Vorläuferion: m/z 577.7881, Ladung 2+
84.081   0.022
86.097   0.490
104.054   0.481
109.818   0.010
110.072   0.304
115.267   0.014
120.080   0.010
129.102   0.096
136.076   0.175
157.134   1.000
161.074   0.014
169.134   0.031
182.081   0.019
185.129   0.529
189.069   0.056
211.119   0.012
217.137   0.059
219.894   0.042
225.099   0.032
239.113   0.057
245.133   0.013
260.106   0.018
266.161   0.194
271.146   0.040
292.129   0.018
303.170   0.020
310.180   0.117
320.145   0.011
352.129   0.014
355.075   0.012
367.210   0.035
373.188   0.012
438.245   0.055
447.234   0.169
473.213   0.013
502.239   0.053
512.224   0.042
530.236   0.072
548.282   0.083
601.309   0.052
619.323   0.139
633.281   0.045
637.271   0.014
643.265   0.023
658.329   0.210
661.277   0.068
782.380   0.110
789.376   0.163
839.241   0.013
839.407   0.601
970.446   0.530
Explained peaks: 182.08 -> y1, 310.18 -> y2, 447.23 -> y3, 548.28 -> y4, 619.32 -> y5, 782.38 -> y6, 839.41 -> y7, 970.45 -> y8, 185.13 -> b2, 373.19 -> b4, 601.31 -> y5-H2O, 157.13 -> a2, 161.07 -> int MG-CO, 189.07 -> int MG, 211.12 -> int TH-CO, 217.14 -> int LM-CO, 239.11 -> int TH, 245.13 -> int LM, 266.16 -> int HK, 292.13 -> int GYA, 367.21 -> int THK, 438.25 -> int ATHK, 473.21 -> int YATH, 84.08 -> imm(K-NH3), 86.10 -> imm(L/I), 104.05 -> imm(M), 110.07 -> imm(H), 136.08 -> imm(Y)
Peptide call: ALMGYATHKY (confident, 99%)
Calculated mass: 1153.5590 Da
Precursor mass error: +2.3 ppm
Backbone bonds with an ion: 8 of 9
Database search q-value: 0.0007
Source protein: Interferon alpha-inducible protein 6 (IFI6, P09912)
Species: Homo sapiens
Residues whose order the peaks leave open: A1-L2

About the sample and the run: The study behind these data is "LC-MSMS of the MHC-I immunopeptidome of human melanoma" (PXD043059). Source organism: Homo sapiens. Experimental condition: extract: MHC class I immunoprecipitated peptides. The experiment did not involve protease digestion of the sample. Run on orbitrap.